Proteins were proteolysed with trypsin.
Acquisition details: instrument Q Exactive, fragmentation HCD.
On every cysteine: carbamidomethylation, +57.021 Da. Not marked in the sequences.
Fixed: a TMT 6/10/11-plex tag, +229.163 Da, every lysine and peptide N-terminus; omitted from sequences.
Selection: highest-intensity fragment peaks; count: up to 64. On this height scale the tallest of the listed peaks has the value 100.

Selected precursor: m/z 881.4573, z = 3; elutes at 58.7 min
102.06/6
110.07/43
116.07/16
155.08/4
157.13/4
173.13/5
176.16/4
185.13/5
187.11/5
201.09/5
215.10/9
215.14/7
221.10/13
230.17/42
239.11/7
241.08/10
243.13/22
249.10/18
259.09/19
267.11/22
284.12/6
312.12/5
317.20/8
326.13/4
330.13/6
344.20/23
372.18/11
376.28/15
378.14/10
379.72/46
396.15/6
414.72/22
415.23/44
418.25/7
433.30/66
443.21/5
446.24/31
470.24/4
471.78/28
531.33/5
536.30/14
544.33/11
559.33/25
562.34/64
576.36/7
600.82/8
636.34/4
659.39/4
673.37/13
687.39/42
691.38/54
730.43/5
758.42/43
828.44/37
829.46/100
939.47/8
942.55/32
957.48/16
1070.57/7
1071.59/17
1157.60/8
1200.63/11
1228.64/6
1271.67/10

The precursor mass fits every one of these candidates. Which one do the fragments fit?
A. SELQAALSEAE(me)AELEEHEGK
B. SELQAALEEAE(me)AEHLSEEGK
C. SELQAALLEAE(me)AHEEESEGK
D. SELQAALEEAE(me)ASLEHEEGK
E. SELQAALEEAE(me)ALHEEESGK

Option D, SELQAALEEAE(me)ASLEHEEGK. Match counts for b and y ions: 14 for A, 16 for B, 10 for C, 20 for D and 14 for E.

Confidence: 0.90
Peak labels: 102.06 = immonium E; 110.07 = immonium H; 157.13 = AL-CO internal; 185.13 = AL internal; 187.11 = AE(me)-CO internal; 201.09 = EA internal; 215.10 = AE(me) internal; 215.14 = EL-CO internal; 230.17 = intact tag; 239.11 = EH-CO internal; 241.08 = EE-H2O internal; 243.13 = EL internal; 249.10 = EH-H2O internal; 259.09 = EE internal; 267.11 = EH internal; 312.12 = EEA-H2O internal; 317.20 = b1; 330.13 = EEA internal; 372.18 = LEE internal; 376.28 = y1; 378.14 = EHE-H2O internal; 396.15 = EHE internal; 414.72 = y5++; 418.25 = a2; 433.30 = y2; 443.21 = ALEE internal; 446.24 = b2; 470.24 = y6-H2O++; 531.33 = a3; 544.33 = y3-H2O; 559.33 = b3; 562.34 = y3; 659.39 = a4; 673.37 = y4-H2O; 687.39 = b4; 691.38 = y4; 730.43 = a5; 758.42 = b5; 828.44 = y5; 829.46 = b6; 939.47 = y6-H2O; 942.55 = b7; 957.48 = y6; 1070.57 = y7; 1071.59 = b8; 1157.60 = y8; 1200.63 = b9; 1228.64 = y9; 1271.67 = b10